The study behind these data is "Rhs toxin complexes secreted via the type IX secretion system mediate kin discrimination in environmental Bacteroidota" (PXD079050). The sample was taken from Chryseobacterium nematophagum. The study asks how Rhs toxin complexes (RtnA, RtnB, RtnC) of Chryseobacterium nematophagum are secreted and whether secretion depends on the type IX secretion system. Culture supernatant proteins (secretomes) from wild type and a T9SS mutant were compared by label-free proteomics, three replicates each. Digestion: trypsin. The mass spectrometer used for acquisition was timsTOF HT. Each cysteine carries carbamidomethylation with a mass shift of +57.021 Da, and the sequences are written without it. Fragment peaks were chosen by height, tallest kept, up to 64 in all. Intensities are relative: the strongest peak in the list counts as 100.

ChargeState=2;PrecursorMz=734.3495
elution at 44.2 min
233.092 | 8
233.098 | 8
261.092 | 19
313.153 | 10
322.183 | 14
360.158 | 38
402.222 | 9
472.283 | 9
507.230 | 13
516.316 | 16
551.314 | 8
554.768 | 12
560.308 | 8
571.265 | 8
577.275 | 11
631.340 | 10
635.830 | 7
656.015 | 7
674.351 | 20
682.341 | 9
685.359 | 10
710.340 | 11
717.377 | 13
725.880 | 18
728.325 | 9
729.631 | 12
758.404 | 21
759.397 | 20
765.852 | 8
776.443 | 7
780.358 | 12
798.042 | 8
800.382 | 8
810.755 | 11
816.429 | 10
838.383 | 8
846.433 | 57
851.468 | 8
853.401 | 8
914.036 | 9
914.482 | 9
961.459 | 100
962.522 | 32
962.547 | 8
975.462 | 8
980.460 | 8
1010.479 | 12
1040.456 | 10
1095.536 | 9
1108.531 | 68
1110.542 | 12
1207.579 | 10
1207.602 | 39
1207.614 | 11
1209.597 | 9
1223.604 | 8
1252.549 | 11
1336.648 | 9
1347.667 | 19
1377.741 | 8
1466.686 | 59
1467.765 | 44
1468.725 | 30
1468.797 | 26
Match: MEVFDSQDILDR, firm
Modified residues: none | Monoisotopic mass: 1466.6711 Da | Mass error: +9.1 ppm | Explained intensity: 38% | Cleavages seen: 8 of 11 | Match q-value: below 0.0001 | Taxon: Chryseobacterium nematophagum | Neutral mass: 1466.684 Da | Order taken from the database: I9-R12
Matched peaks:
y4: 516.316
y5: 631.340
y6: 759.397
y7: 846.433
y8: 961.459
y9: 1108.531
y9^2+: 554.768
y10: 1207.602
y11: 1336.648
b2: 261.092
b3: 360.158
b4: 507.230
a2: 233.098